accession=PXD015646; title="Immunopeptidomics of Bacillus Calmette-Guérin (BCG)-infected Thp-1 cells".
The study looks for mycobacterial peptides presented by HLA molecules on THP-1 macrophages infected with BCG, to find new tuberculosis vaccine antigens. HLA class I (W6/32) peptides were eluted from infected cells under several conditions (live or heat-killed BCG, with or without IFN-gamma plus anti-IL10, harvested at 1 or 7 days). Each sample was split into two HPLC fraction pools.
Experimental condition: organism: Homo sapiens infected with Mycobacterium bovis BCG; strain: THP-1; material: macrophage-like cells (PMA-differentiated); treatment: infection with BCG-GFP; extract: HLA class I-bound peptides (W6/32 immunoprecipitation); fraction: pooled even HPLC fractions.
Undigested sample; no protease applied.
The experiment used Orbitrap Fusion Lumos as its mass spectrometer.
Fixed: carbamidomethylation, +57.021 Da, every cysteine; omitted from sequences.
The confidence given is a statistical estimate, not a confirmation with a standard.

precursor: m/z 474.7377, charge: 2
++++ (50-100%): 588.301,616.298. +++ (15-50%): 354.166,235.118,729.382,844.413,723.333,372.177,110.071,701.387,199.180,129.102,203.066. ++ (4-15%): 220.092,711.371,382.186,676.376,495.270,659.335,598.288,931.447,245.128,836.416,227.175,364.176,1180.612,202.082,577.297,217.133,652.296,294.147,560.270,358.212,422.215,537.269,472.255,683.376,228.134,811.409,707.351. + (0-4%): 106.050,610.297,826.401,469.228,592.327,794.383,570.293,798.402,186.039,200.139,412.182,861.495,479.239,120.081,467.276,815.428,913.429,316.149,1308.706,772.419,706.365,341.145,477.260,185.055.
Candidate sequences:
- HPHPFLNS (prob. 99%)
Mods: none | Formula: C44H61N13O11 | Precursor error: -0.5 ppm | Bonds covered: 7 of 7 | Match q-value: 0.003 | Source protein: Protein lyl-1 (LYL1, P12980) | Residues: 105-112 | Order not shown by the fragments: none
Peak labels:
* 106.05 = y1
* 220.09 = y2
* 577.30 = y5
* 811.41 = y7
* 235.12 = b2
* 372.18 = b3
* 469.23 = b4
* 616.30 = b5
* 729.38 = b6
* 422.22 = b7++
* 202.08 = y2-H2O
* 203.07 = y2-NH3
* 316.15 = y3-NH3
* 560.27 = y5-NH3
* 794.38 = y7-NH3
* 354.17 = b3-H2O
* 598.29 = b5-H2O
* 711.37 = b6-H2O
* 826.40 = b7-NH3
* 588.30 = a5
* 701.39 = a6
* 200.14 = LN-CO internal
* 217.13 = PF-CO internal
* 228.13 = LN internal
* 245.13 = PF internal
* 358.21 = PFL internal
* 382.19 = HPF internal
* 472.26 = PFLN internal
* 479.24 = PHPF internal
* 495.27 = HPFL internal
* 592.33 = PHPFL internal
* 706.37 = PHPFLN internal
* 110.07 = H immonium
* 120.08 = F immonium